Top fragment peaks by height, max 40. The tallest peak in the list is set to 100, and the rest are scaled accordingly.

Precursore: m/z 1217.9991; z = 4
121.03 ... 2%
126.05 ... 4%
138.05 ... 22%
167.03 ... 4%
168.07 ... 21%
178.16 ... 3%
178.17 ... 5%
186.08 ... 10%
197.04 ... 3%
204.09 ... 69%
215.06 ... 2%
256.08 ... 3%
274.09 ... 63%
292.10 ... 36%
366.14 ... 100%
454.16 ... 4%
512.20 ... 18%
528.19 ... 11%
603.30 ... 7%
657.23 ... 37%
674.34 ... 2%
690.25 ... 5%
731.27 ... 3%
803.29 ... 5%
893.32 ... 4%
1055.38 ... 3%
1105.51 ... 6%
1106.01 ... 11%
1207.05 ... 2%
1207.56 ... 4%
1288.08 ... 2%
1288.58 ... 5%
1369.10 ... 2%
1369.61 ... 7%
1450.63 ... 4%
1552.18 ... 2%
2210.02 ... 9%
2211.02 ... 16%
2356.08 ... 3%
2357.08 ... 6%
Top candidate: no confident match
Precursor neutral mass: 4867.967 Da

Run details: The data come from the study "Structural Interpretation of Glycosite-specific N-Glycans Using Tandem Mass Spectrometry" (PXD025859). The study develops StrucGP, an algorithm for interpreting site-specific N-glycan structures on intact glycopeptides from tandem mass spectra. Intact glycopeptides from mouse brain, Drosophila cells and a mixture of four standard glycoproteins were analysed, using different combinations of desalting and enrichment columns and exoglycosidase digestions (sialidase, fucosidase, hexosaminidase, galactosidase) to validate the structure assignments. The sample: organism: Mus musculus; material: brain; treatment: untreated; extract: C18 desalting, MAX then HILIC glycopeptide enrichment. Digestion protease: trypsin. Spectra were acquired by HCD fragmentation; the instrument was Orbitrap Fusion Lumos.